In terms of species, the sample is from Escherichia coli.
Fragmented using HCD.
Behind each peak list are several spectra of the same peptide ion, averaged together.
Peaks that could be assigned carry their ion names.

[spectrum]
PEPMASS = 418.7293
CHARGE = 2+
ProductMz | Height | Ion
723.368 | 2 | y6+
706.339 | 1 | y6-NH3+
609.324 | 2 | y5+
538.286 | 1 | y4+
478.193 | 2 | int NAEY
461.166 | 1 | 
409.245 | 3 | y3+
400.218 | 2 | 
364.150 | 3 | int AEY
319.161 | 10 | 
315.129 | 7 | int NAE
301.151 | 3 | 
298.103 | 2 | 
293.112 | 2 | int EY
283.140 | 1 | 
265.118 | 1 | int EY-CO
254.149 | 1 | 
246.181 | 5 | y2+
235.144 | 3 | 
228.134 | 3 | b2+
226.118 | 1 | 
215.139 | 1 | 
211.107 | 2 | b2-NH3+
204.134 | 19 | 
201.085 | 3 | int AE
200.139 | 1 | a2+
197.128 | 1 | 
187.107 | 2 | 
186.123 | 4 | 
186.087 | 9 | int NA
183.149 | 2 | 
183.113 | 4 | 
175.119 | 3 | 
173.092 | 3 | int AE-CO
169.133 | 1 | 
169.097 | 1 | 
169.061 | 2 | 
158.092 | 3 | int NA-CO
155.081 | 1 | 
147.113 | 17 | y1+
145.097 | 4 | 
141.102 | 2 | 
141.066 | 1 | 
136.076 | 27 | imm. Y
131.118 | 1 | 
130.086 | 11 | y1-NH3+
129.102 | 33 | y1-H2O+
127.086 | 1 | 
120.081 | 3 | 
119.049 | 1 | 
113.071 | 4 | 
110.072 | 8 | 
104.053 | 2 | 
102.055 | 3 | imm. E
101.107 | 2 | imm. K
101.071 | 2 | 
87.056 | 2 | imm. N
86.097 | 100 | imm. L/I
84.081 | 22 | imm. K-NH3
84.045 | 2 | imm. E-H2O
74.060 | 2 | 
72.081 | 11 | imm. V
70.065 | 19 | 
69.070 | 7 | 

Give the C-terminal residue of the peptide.
Lysine, K.

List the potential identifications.
INAEYVK
Match confidence: almost certain